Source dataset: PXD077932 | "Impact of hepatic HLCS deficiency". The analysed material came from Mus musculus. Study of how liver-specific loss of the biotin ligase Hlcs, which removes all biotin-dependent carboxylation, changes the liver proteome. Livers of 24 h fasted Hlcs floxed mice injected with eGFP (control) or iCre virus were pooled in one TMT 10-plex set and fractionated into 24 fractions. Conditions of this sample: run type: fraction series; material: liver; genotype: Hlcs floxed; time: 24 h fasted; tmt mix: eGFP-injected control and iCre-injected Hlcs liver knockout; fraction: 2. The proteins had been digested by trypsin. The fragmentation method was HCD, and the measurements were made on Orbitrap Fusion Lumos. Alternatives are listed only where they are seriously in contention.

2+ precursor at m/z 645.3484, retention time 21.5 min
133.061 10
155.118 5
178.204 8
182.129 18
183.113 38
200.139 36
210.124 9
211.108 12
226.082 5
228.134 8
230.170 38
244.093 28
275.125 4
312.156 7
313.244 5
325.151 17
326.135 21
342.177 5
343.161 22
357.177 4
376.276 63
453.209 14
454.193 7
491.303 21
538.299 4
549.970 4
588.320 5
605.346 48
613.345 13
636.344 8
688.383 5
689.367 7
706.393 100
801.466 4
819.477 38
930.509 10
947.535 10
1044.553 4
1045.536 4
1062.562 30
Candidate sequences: {"QVDQLTNDK(+229.16)": "99%"}
Theoretical neutral mass: 1288.6826 Da
Matched intensity: 82%
Bonds covered: 7 of 8
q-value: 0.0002
Protein's organism: Mus musculus
Interpreted peaks: 200.139 (a2) | 210.124 (b2-18) | 211.108 (b2-17) | 228.134 (b2) | 230.170 (intact tag) | 244.093 (int DQ) | 325.151 (b3-18) | 326.135 (b3-17) | 343.161 (b3) | 357.177 (int DQL) | 376.276 (y1) | 453.209 (b4-18) | 454.193 (b4-17) | 491.303 (y2) | 588.320 (y3-17) | 605.346 (y3) | 636.344 (parent-18^2) | 688.383 (y4-18) | 689.367 (y4-17) | 706.393 (y4) | 801.466 (y5-18) | 819.477 (y5) | 930.509 (y6-17) | 947.535 (y6) | 1044.553 (y7-18) | 1045.536 (y7-17) | 1062.562 (y7)